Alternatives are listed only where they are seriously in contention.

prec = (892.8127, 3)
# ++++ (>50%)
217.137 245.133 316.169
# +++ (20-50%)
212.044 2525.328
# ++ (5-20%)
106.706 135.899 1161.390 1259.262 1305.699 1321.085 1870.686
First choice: MLAMLENAGLITLDSKVETVDATLK
How sure: weak, 60%
Lower-ranked matches: none
What each peak is:
| m/z | ion |
|---|---|
| 217.14 | a2 |
| 245.13 | b2 |
| 316.17 | b3 |
| 1305.70 | y12 |

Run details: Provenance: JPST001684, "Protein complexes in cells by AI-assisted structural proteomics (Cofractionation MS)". Sample species: Bacillus subtilis subsp. subtilis str. 168. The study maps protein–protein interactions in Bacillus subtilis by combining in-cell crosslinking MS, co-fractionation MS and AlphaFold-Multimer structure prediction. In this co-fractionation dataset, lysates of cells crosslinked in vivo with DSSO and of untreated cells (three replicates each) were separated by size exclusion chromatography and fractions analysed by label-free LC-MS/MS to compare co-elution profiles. The sample: strain: 168. The digesting enzyme was trypsin. Instrument = Q Exactive.